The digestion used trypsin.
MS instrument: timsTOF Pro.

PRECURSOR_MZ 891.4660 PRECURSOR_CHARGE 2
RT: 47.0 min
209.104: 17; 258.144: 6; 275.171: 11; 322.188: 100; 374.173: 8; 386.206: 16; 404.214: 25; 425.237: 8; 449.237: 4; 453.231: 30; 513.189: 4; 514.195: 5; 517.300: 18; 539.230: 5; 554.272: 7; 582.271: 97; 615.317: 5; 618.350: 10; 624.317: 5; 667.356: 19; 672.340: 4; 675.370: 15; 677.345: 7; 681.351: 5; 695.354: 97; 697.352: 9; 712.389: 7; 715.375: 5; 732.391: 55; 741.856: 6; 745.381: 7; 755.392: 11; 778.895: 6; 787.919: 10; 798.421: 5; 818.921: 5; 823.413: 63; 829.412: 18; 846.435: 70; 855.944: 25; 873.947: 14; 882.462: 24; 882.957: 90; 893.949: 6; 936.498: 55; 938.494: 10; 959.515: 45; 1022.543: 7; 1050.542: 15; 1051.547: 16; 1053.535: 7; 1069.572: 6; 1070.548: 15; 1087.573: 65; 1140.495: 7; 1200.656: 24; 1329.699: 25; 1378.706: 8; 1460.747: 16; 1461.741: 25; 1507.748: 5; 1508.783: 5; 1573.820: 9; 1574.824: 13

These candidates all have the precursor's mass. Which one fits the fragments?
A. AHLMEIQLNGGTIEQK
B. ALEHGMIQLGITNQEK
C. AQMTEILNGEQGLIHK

A fits best. Count the b and y ions that match: 24 for A, 5 for B and 1 for C.

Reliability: 99%
Peaks accounted for:
| m/z | ion |
|---|---|
| 322.188 | b3 |
| 582.271 | b5 |
| 695.354 | b6 |
| 882.957 | p-NH3^2 |
| 846.435 | y8 |
| 1087.573 | y10 |
| 823.413 | b7 |
| 732.391 | y7 |
| 936.498 | b8 |
| 959.515 | y9 |
| 453.231 | b4 |
| 855.944 | y15^2 |
| 1461.741 | y13+i |
| 1329.699 | y12 |
| 404.214 | y3 |
| 882.462 | p-H2O^2 |
| 1200.656 | y11 |
| 667.356 | a6 |
| 829.412 | y8-NH3 |
| 517.300 | y4 |
| 209.104 | b2 |
| 1460.747 | y13 |
| 1051.547 | b9+i |
| 386.206 | y3-H2O |
| 1070.548 | y10-NH3 |
| 1050.542 | b9 |
| 675.370 | y6 |
| 1574.824 | y14+i |
| 275.171 | y2 |
| 618.350 | y5 |
| 1573.820 | y14 |
| 374.173 | int(LME) |
| 1378.706 | b13 |
| 554.272 | a5 |
| 677.345 | b6-H2O |
| 1022.543 | a9 |
| 745.381 | b14-H2O^2 |
| 258.144 | y2-NH3 |
| 1069.572 | y10-H2O |
| 778.895 | y14-NH3^2 |
| 1507.748 | b14 |
| 624.317 | b12-H2O^2 |
| 681.351 | b13-NH3^2 |